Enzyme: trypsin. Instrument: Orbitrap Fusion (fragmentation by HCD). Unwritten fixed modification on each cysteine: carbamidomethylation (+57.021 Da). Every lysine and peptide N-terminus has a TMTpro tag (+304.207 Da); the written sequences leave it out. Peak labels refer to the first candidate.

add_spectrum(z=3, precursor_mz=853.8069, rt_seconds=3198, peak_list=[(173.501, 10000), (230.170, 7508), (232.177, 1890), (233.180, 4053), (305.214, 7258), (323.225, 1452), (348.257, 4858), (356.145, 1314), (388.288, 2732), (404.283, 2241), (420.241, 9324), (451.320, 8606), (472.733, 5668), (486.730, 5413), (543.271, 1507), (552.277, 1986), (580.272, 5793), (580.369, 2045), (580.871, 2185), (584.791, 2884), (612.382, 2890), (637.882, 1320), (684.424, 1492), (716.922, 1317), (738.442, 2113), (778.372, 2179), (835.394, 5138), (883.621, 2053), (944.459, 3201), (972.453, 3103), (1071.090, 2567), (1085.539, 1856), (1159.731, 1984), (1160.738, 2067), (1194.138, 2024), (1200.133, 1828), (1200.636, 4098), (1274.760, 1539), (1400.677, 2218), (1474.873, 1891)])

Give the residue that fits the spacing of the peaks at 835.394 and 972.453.
They sit 137.059 apart, and that matches histidine (H) (residue mass 137.059).

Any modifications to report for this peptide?
No, there is none to report.

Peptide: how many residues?
A total of 14 residues.

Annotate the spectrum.
420.24: b1
451.32: y1
305.21: whole tag
580.27: b2
486.73: b6^2+
835.39: b5
944.46: a6
972.45: b6
584.79: b8-H2O^2+
1400.68: b10
580.87: y4^2+ iso1
778.37: b4
1160.74: y4 iso1
883.62: y2
580.37: y4^2+
552.28: a2
1159.73: y4
1474.87: y7
1085.54: b7
1274.76: y5
543.27: b7^2+
637.88: y5^2+

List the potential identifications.
DCPTGHLTVDEFKK [firm, 99%]

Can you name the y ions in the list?
y1, y2, y4, y5 and y7.

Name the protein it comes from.
Hippocalcin-like protein 1 (Hpcal1, P62749), residues 37 to 50.